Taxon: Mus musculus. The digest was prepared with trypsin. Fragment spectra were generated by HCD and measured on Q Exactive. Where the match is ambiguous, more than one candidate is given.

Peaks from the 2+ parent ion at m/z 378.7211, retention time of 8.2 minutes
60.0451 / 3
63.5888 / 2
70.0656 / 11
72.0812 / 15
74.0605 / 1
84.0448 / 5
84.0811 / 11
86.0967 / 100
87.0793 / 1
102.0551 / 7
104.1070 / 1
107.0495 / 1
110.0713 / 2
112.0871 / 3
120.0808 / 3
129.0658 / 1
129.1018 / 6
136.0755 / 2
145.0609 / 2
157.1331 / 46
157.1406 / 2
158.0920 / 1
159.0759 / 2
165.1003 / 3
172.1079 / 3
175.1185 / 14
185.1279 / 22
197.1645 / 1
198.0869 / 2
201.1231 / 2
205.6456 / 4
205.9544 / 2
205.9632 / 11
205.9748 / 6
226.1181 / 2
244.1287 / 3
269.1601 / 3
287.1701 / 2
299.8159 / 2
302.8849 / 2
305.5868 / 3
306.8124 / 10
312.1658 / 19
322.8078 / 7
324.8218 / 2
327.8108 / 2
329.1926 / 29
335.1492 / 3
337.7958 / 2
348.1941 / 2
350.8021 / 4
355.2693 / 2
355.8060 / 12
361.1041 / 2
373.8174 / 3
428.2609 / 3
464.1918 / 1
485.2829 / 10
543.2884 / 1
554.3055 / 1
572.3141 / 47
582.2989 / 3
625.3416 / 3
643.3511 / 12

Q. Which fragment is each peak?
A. y1 +R (175.1185), y3 +PG (329.1926), y4 +V (428.2609), y5 +G (485.2829), y6 +S (572.3141), y7 +A (643.3511), b2 +LA (185.1279), y1-NH3 (158.0920), y3-NH3 (312.1658), y6-H2O (554.3055), y7-H2O (625.3416), a2 (157.1331), int(SG) (145.0609), int(AS) (159.0759), int(SGV-H2O) (226.1181), int(SGV) (244.1287), Imm-S (60.0451), Imm-P (70.0656), Imm-V (72.0812), Imm-L/I (86.0967), Imm-R-NH3 (112.0871)

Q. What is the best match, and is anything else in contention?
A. LASGVPGR
Assignment confidence: 99%

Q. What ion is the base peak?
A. The ion Imm-L/I accounts for m/z 86.0967: the immonium ion of leucine or isoleucine.